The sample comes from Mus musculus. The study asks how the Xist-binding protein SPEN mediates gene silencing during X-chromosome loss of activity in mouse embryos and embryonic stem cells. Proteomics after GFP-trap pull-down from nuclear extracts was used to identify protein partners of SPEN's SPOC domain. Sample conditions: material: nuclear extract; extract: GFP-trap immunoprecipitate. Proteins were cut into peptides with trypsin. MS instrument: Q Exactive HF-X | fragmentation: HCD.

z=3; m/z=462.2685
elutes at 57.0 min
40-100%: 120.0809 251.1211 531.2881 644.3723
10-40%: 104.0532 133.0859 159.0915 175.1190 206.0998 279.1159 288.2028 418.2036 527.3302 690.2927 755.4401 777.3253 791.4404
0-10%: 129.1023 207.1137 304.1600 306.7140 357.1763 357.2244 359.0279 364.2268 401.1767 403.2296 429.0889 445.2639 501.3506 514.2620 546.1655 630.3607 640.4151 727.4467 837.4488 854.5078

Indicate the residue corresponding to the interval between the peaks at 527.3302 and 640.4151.
That is a gap of 113.0849, so it matches leucine or isoleucine (L/I) (residue mass 113.0841).

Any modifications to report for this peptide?
Nope.

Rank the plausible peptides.
1) SLRVALDVLNER (confidence 99%)

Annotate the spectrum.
{"y1": 175.1190, "y2": 304.1600, "y3": 418.2036, "y4": 531.2881, "y5": 630.3607, "b3": 357.2244, "b5": 527.3302, "b6": 640.4151, "b7": 755.4401, "b8": 854.5078, "y3-NH3": 401.1767, "y4-NH3": 514.2620, "a7": 727.4467, "int(LNE)": 357.1763}

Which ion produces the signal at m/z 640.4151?
m/z 640.4151 is b6: the first 6 residues (SLRVAL), charge 1+.

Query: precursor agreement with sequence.
The m/z calculates to 462.2684, so the error is +0.2 ppm.